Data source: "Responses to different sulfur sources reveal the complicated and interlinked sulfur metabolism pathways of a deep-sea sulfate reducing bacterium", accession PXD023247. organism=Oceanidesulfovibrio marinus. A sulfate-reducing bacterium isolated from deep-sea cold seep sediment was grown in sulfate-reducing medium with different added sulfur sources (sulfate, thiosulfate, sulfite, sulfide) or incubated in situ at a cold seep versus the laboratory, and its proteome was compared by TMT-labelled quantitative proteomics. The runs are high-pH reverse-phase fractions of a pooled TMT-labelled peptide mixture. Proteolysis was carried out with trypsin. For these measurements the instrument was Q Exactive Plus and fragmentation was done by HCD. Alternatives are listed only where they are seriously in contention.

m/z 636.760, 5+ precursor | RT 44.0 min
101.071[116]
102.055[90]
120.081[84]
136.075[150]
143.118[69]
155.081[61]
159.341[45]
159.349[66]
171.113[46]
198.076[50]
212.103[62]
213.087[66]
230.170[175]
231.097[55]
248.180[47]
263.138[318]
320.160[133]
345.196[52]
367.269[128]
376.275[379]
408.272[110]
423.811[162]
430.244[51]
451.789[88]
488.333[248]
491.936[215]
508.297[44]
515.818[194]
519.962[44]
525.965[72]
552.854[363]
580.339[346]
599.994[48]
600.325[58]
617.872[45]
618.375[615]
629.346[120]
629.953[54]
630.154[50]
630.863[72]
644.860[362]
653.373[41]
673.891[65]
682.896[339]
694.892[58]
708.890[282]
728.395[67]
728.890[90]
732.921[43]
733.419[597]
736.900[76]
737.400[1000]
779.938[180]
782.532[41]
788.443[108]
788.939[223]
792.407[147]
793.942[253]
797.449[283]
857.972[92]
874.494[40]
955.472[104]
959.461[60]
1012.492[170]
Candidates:
1. [TMT6plex]-DK[TMT6plex]LSQEEQGLQTEMEELK[TMT6plex]K[TMT6plex] (confidence 0.99)
Mods: a TMT 6/10/11-plex tag on the N-terminus, a TMT 6/10/11-plex tag on K2, a TMT 6/10/11-plex tag on K18 and a TMT 6/10/11-plex tag on K19
Chemical formula: C126[13C]16H239N29[15N]4O45S
Calculated monoisotopic mass: 3178.7567 Da
Bond coverage: 17 of 18
Protein: OmpH family outer membrane protein (DQK91_20255, A0A6P1ZAS1)
Assignments:
101.071 → Imm-Q
102.055 → Imm-E
143.118 → GL-CO internal
171.113 → GL internal
213.087 → TE-H2O internal
230.170 → intact tag
231.097 → TE internal
345.196 → b1
367.269 → y2 2+
376.275 → y1
408.272 → b3 2+
423.811 → y3 2+
451.789 → b4 2+
488.333 → y4 2+
515.818 → b5 2+
552.854 → y5 2+
580.339 → b6 2+
618.375 → y6 2+
644.860 → b7 2+
673.891 → y7-H2O 2+
682.896 → y7 2+
708.890 → b8 2+
728.395 → b9-H2O 2+
728.890 → b9-NH3 2+
733.419 → y8 2+
737.400 → b9 2+
788.443 → y9-H2O 2+
788.939 → y9-NH3 2+
793.942 → b10 2+
797.449 → y9 2+
857.972 → b11 2+